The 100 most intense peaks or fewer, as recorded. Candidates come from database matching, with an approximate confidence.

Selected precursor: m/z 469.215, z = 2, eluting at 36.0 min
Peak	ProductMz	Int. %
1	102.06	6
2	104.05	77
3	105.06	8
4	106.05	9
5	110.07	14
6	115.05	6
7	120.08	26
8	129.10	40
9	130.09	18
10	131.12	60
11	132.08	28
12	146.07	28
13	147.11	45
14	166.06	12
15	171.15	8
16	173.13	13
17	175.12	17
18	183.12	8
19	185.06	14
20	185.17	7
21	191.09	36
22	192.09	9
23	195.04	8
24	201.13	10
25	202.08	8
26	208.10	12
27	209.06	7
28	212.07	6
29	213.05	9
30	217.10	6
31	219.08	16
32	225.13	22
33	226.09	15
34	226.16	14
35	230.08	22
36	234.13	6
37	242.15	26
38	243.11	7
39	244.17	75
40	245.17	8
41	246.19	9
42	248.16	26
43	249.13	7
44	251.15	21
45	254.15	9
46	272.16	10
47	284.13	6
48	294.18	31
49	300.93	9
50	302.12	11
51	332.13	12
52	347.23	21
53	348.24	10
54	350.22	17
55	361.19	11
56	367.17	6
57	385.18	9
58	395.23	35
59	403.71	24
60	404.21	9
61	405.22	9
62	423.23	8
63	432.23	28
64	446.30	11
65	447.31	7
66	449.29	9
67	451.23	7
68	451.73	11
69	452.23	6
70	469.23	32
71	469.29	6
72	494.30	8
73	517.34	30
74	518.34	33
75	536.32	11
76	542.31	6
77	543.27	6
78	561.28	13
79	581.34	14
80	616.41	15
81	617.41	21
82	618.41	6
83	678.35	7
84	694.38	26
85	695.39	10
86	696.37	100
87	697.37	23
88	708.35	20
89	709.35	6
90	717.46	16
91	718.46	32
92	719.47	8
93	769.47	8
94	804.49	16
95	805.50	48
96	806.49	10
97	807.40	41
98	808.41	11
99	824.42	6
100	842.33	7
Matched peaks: 102.06 E immonium | 104.05 M immonium | 105.06 M immonium isotope | 120.08 F immonium | 129.10 y_1-H2O | 130.09 y_1-NH3 | 147.11 y_1 | 202.08 a_2 | 212.07 b_2-H2O | 213.05 b_2-NH3 | 226.16 y_2-H2O | 230.08 b_2 | 244.17 y_2 | 245.17 y_2 isotope | 432.23 y_4 | 543.27 y_5-H2O | 561.28 y_5 | 708.35 y_6 | 709.35 y_6 isotope
First choice: DNFEGMPK
Match probability: 99%
Could also be: nothing close
Calculated monoisotopic mass: 936.4011 Da; Matched intensity: 25%; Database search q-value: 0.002; Residues whose order the peaks leave open: D1-N2, G5-M6

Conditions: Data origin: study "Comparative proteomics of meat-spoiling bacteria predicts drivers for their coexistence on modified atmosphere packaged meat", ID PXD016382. Cleaved with trypsin. Measured on Q Exactive HF-X (HCD).